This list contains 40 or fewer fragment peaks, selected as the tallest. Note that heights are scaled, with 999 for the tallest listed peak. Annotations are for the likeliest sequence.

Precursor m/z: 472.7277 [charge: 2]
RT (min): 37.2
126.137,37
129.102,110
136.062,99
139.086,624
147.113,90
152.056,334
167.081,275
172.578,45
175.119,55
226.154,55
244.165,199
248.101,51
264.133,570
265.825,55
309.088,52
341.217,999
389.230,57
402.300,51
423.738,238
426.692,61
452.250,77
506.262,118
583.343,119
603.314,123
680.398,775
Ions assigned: 147.11 = y1 +K, 244.17 = y2 +P, 341.22 = y3 +P, 583.34 = y5 +LE, 680.40 = y6 +P, 389.23 = y7++ +P, 129.10 = y1-H2O, 226.15 = y2-H2O, 452.25 = y4-H2O, 167.08 = b2-H3PO4, 264.13 = b3-H3PO4, 506.26 = b5-H3PO4, 603.31 = b6-H3PO4, 423.74 = precursor-H3PO4++
Leading candidate: S(ph)PPLEPPK - 99%
Modified residues: phosphorylation on S1; Chemical formula: C40H66N9O15P; Calculated monoisotopic mass: 943.4416 Da; Precursor error: -0.8 ppm; Explained intensity: 72%; Cleavages seen: 6 of 7; From protein: Paraneoplastic antigen-like protein 5 (PNMA5, Q96PV4); Location: 144-151; Protein's organism: Homo sapiens; Residues whose order the peaks leave open: L4-E5

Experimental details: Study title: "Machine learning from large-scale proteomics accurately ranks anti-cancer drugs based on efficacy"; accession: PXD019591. The origin of the sample is Homo sapiens. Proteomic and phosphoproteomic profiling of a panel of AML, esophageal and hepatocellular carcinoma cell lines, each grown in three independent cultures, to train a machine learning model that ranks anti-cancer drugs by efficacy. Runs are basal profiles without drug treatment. Experimental condition: material: cancer cell line. Digestion was done with trypsin. Which instrument? Q Exactive Plus.